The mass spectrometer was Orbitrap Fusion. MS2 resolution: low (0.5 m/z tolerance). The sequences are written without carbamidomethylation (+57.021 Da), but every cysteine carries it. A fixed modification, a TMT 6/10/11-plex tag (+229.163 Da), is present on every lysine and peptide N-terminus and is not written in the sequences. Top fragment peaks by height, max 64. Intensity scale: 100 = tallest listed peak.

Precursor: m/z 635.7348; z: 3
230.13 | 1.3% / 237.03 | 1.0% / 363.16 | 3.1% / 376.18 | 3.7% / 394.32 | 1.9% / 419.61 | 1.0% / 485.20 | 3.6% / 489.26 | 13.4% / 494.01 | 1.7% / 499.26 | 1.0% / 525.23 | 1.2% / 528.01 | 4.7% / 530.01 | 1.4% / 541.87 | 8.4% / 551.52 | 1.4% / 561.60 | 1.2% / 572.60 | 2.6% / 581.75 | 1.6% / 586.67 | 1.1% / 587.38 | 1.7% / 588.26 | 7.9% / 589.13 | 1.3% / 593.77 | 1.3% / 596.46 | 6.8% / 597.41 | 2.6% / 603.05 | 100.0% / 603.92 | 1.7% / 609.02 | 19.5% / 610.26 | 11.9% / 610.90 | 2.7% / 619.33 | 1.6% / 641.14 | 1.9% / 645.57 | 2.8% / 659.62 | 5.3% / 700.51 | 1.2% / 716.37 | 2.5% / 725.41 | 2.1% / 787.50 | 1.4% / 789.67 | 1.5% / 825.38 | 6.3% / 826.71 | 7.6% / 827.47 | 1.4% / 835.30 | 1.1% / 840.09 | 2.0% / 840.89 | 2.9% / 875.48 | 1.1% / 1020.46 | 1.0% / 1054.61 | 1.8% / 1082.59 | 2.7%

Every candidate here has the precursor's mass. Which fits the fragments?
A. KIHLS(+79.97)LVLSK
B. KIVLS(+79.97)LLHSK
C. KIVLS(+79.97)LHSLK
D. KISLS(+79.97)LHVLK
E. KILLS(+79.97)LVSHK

D, which is KISLS(+79.97)LHVLK. Tally of matched b and y ions: 7 for A, 7 for B, 8 for C, 12 for D and 6 for E.

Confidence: 0.95
Peaks accounted for:
y4^2	363.16
y1	376.18
b5-H3PO4^2	485.20
y2	489.26
b6-H3PO4^2	541.87
y3	588.26
y3 M+1	589.13
precursor-H3PO4^3	603.05
b9-H3PO4^2	716.37
y4	725.41
b6-H3PO4	1082.59